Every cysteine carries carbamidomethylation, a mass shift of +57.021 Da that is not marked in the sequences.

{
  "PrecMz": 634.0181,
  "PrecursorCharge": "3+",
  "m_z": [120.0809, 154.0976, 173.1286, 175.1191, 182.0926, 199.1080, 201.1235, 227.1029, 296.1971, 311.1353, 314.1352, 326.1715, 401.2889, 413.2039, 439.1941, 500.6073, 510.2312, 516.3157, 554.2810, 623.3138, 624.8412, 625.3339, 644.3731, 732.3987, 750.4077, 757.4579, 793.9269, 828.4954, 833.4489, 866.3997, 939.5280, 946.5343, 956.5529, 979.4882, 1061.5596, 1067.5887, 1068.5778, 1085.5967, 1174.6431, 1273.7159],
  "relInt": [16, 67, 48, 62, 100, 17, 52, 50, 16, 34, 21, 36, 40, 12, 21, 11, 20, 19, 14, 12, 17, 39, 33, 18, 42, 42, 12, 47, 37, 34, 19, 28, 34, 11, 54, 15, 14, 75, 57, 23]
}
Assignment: LSLSPEVLDLTSNS(fo)LKR
Confidence: 45%
Alternative assignments: LSLSPEVLDLTS(fo)NSLKR 40%
From protein: Laminin subunit alpha-3 (LAMA3, Q16787); Location: 2904-2920
Identified fragments (top candidate):
173.13 a2
175.12 y1
201.12 b2
296.20 b3-18
314.14 internal-SPE
326.17 internal-PEV
413.20 internal-SPEV
554.28 internal-PEVLD
732.40 y6
750.41 y13(2+)
793.93 y14(2+)
833.45 y7
946.53 y8
1061.56 y9
1174.64 y10
1273.72 y11

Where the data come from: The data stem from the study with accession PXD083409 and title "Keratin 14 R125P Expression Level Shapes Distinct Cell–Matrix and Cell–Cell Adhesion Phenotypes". Source species: Homo sapiens. Recorded for this sample: material: integrin adhesion complexes from keratinocytes; time: 72 h culture; extract: DTBP-crosslinked integrin adhesion complex isolation, in-gel trypsin digestion. The proteins underwent trypsin digestion. The measurements were made on Q Exactive HF.